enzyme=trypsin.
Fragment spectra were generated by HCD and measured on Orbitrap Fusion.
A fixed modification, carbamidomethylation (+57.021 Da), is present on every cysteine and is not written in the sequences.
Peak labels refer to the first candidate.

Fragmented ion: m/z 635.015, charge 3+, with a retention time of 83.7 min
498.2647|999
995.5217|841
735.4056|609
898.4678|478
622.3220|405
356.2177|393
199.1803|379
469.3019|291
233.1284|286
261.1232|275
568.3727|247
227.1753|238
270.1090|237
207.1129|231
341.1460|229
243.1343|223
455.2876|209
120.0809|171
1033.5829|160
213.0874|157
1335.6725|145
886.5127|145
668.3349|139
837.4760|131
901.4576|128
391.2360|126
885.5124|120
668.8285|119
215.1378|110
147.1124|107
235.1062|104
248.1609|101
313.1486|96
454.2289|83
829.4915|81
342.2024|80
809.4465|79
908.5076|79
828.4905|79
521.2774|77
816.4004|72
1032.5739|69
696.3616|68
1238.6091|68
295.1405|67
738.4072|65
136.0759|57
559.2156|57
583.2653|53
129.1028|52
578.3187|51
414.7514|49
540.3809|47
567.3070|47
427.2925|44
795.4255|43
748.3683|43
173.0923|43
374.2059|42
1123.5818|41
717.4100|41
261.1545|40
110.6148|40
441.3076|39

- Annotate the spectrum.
  y1-H2O+ (129.1028); immonium Y (136.0759); y1+ (147.1124); a2+ (199.1803); internal PD (213.0874); internal IT (215.1378); b2+ (227.1753); internal PY-CO (233.1284); internal IE (243.1343); y2+ (248.1609); internal PY (261.1232); internal PDG (270.1090); internal PDGA (341.1460); internal ELV (342.2024); b3+ (356.2177); internal PYI (374.2059); a4+ (441.3076); internal IELV (455.2876); b4+ (469.3019); y8++ (498.2647); y4+ (521.2774); b5+ (568.3727); y5+ (622.3220); y12++ (668.3349); y6+ (735.4056); internal PYITCI (748.3683); b8+ (837.4760); y7+ (898.4678); b9+ (908.5076); y8+ (995.5217); y10+ (1123.5818); y11+ (1238.6091); y12+ (1335.6725)

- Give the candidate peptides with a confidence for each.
  IIELVPDGAPYITCITK (confidence 0.99)

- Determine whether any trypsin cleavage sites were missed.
  No missed cleavages.

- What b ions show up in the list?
  b2, b3, b4, b5, b8 and b9.